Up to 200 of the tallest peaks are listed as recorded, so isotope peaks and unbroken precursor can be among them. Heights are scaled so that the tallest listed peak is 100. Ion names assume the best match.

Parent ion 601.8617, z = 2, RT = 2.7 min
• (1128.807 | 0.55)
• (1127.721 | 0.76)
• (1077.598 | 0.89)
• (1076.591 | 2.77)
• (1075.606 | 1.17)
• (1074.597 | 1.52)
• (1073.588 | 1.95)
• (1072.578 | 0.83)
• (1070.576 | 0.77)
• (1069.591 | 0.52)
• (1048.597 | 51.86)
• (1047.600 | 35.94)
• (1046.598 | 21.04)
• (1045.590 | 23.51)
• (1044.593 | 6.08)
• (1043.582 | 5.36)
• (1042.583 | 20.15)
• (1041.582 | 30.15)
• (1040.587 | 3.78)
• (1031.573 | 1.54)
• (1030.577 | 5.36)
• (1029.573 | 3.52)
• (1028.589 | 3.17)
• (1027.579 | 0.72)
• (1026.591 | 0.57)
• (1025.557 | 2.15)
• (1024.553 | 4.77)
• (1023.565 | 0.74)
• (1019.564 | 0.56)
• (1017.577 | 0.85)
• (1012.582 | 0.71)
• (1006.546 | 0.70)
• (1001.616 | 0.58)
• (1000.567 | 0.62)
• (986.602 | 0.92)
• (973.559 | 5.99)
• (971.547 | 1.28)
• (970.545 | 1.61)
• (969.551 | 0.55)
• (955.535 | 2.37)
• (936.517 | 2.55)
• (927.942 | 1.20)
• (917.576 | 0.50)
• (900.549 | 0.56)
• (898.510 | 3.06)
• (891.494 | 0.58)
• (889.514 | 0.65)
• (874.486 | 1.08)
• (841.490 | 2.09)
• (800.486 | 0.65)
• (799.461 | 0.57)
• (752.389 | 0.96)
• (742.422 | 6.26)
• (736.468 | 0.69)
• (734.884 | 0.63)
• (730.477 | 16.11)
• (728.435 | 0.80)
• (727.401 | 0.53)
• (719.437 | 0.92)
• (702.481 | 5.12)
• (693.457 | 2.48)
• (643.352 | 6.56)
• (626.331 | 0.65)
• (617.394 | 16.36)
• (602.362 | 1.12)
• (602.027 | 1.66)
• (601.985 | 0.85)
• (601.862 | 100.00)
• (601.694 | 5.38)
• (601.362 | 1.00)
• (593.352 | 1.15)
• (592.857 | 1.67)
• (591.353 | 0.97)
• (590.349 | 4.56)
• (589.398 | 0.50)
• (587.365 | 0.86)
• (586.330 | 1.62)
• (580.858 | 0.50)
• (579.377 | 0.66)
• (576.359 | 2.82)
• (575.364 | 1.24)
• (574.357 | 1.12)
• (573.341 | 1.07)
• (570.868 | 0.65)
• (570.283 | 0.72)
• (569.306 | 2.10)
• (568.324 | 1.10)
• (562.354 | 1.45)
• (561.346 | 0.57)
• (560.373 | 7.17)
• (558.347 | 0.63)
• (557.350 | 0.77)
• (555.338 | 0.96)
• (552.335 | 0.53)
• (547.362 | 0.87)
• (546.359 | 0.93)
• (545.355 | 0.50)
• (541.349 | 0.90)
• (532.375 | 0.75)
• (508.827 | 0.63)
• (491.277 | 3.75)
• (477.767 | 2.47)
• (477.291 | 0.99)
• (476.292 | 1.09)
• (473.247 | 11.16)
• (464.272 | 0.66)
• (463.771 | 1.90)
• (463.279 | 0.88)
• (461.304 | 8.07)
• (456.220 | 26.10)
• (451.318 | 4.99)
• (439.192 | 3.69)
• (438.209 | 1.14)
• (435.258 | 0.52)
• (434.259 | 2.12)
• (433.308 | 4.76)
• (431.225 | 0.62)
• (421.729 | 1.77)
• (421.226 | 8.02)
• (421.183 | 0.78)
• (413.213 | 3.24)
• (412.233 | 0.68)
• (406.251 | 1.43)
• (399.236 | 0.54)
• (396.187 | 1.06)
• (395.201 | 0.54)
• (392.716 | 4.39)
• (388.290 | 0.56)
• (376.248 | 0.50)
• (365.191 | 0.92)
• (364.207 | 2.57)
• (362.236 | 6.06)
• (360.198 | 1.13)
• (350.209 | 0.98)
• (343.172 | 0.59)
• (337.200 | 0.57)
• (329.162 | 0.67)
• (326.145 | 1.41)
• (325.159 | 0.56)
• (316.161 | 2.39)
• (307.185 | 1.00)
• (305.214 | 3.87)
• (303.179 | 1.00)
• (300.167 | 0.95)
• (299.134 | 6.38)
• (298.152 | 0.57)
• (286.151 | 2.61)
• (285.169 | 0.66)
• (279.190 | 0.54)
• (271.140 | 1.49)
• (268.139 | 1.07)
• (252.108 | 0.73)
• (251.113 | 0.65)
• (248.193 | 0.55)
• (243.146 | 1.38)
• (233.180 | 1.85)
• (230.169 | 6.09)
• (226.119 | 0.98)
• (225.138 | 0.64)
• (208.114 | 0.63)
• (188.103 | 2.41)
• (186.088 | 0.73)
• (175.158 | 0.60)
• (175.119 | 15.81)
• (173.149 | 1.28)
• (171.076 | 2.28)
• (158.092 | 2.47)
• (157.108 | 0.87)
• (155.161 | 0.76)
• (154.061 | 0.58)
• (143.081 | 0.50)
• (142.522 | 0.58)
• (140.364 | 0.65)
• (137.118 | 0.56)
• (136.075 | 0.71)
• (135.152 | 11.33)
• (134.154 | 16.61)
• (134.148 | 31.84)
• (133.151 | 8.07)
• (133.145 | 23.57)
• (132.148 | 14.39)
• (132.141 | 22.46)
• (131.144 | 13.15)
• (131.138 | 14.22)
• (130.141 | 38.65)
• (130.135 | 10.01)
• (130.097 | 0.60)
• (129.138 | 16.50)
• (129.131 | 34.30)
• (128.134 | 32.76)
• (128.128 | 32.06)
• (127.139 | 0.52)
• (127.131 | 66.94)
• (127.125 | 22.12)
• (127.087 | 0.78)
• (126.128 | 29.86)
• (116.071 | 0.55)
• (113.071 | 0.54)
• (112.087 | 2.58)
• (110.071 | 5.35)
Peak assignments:
601.862 → p++
127.131 → reporter
130.141 → reporter
129.131 → reporter
128.134 → reporter
128.128 → reporter
134.148 → reporter
126.128 → reporter
456.220 → y4-NH3
133.145 → reporter
132.141 → reporter
127.125 → reporter
134.154 → reporter
129.138 → reporter
617.394 → b4
730.477 → b5
175.119 → y1
132.148 → reporter
131.138 → reporter
131.144 → reporter
135.152 → reporter
473.247 → y4
130.135 → reporter
133.151 → reporter
461.304 → b2
560.373 → b3
643.352 → y6
299.134 → P(ox)GQ internal
742.422 → y7
362.236 → b1
702.481 → a5
433.308 → a2
305.214 → intact tag
286.151 → y2-NH3
112.087 → immonium R-NH3
158.092 → y1-NH3
569.306 → y5-NH3
841.490 → y8
592.857 → p-H2O++
586.330 → y5
593.352 → p-NH3++
360.198 → y3
602.362 → p++ iso1
303.179 → y2
157.108 → y1-H2O
532.375 → a3
285.169 → y2-H2O
626.331 → y6-NH3
343.172 → y3-NH3
900.549 → b7
127.139 → reporter
589.398 → a4
Candidate: (tmtpro)-GVVGLP(ox)GQR
Reliability: probable
Molecular formula: C46[13C]7H92N14[15N]2O15
Calculated monoisotopic mass: 1201.7104 Da
Precursor mass error: -1.3 ppm
Bond coverage: 8 of 8
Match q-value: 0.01
Precursor neutral mass: 1201.709 Da

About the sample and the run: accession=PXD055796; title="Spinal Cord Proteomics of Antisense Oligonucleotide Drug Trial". The specimen is from Homo sapiens. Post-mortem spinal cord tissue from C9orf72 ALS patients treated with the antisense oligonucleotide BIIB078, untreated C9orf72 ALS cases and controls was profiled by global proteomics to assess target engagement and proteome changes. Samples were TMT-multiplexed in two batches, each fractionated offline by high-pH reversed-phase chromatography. The sample: run type: fraction series; material: spinal cord tissue; extract: high-pH reversed-phase peptide fraction; fraction: 87. Peptides were generated by digestion with trypsin. How were the spectra acquired? On Orbitrap Astral, using HCD.